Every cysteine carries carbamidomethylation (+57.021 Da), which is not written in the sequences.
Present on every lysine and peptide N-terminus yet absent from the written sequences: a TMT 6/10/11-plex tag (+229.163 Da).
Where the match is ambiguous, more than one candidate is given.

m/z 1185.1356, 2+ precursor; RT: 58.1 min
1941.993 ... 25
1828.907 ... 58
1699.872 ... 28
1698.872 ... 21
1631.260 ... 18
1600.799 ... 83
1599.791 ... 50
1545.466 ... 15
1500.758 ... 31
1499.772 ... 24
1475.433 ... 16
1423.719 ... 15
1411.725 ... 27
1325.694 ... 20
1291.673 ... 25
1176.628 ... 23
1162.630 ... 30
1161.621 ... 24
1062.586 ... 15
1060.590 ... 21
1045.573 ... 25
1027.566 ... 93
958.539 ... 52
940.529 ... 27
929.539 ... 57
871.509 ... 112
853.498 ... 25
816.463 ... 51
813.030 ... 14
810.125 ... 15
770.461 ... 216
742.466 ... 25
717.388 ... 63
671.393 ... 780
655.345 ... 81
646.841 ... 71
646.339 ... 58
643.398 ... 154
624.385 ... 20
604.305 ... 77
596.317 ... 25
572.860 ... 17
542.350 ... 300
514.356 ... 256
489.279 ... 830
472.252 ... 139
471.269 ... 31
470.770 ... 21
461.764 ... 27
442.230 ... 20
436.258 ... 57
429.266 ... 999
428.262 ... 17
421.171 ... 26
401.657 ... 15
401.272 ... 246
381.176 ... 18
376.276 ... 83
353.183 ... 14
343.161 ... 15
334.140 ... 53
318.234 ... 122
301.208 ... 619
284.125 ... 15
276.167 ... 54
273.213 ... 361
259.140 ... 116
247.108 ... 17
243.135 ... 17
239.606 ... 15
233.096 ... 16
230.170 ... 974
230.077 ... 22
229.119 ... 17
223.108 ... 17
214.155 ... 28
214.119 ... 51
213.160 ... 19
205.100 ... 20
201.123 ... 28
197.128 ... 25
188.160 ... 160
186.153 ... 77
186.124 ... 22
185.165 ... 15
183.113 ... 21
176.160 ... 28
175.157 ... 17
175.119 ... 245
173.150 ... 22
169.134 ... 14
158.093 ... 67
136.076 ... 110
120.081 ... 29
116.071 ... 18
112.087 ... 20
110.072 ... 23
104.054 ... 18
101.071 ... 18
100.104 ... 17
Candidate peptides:
- AQIEVTSSYTMLVIDNVTR | very strong, 99%
Mods: only the fixed ones; Formula: C100[13C]4H174N25[15N]O34S; Precursor mass error: +2.3 ppm; Matched intensity: 82%; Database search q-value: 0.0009; Organism: Mus musculus
Labelled peaks: Q immonium at 101.071, M immonium at 104.054, R-NH3 immonium at 112.087, Y immonium at 136.076, y1-NH3 at 158.093, y1 at 175.119, int VT-H2O at 183.113, int LV-CO at 185.165, int NV-CO at 186.124, int VT at 201.123, int TM-CO at 205.100, int LV at 213.160, int NV at 214.119, int EV at 229.119, int DN at 230.077, intact tag at 230.170, int TM at 233.096, int IE at 243.135, y2-NH3 at 259.140, a1 at 273.213, y2 at 276.167, b1 at 301.208, int IDN at 343.161, a2 at 401.272, b2 at 429.266, int VIDN at 442.230, y4-H2O at 471.269, y4-NH3 at 472.252, y4 at 489.279, a3 at 514.356, b3 at 542.350, y5 at 604.305, a4 at 643.398, b4 at 671.393, y6 at 717.388, a5 at 742.466, b5 at 770.461, y7 at 816.463, b6-H2O at 853.498, b6 at 871.509, y8 at 929.539, b7-H2O at 940.529, b7 at 958.539, b8-H2O at 1027.566, b8 at 1045.573, y9 at 1060.590, y10 at 1161.621, y10 M+1 at 1162.630, prec-NH3++ at 1176.628, b10-H2O at 1291.673, y12 at 1411.725, y15 at 1698.872, y15 M+1 at 1699.872

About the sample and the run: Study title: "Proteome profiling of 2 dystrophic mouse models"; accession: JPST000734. Organism: Mus musculus. Experimental condition: strain: C57BL/6 background; material: tibialis anterior muscle; health: mixed: healthy and Duchenne muscular dystrophy models; time: 80 weeks of age; multiplexed genotypes: wild type, mdx, mdx52 (3 mice each); fraction: IEF fraction 37. Cleavage enzyme: trypsin. Mass spectrometer: Q Exactive. Fragmentation method: HCD.